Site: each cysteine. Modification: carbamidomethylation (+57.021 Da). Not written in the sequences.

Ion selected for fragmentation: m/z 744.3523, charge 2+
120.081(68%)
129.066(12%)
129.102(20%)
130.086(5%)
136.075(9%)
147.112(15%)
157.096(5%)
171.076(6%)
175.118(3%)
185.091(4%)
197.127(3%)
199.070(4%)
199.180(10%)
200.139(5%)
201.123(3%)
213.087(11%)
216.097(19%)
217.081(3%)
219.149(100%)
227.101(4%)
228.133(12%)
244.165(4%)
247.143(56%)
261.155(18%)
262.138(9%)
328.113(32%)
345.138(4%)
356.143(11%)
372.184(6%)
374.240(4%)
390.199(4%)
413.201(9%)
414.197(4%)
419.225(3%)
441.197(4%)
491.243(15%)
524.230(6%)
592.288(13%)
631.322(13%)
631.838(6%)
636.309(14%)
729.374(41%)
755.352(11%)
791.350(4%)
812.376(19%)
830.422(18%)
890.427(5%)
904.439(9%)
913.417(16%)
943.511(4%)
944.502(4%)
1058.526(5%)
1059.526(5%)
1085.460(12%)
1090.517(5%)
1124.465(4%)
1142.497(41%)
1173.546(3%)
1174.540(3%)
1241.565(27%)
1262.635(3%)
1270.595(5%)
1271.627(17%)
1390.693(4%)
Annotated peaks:
- a2, 219.149
- immonium F, 120.081
- b2, 247.143
- y11, 1142.497
- y12, 1241.565
- y1-H2O, 129.102
- y7, 812.376
- y8, 913.417
- y4, 491.243
- y1, 147.112
- y5, 592.288
- y10, 1085.460
- y6, 755.352
- y2, 262.138
- immonium Y, 136.075
- y3-H2O, 372.184
- y1-NH3, 130.086
- int. VG, 157.096
- int. DT-H2O, 199.070
- int. TQD, 345.138
- y11-H2O, 1124.465
- y3, 390.199
- int. DT, 217.081
Proposed peptide: FVVGGDTGYTTQDK
Est. probability: 99%
Formula: C65H98N16O24; Calculated monoisotopic mass: 1486.6940 Da; Explained intensity: 57%; Cleavages seen: 11 of 13; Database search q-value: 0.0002; Protein: Verprolin (VRP1, P37370); Species: Saccharomyces cerevisiae; Neutral mass: 1486.690 Da

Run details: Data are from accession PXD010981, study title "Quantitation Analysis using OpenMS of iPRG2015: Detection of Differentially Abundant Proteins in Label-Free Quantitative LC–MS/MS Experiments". Species of origin: Saccharomyces cerevisiae. Benchmark study testing how statistical analysis affects the detection of differentially abundant proteins in label-free LC-MS/MS. Four samples with a constant yeast tryptic digest background were spiked with six proteins at different known amounts, and each sample was analysed in three acquisitions. This project holds the OpenMS analysis exported to mzTab. Yeast tryptic digest (200 ng) spiked with six protein digests; reduced, iodoacetamide-alkylated, trypsin digested; 110 min C18 nanoLC gradient on Easy-nLC 1000; Q Exactive DDA top-10 HCD, profile mode. The sample: strain: S288c (ATCC 204508); material: tryptic digest of whole cells with spiked-in protein digests; spike-in mixture: sample 1. The digest was prepared with trypsin. For these measurements the instrument was Q Exactive and fragmentation was done by HCD.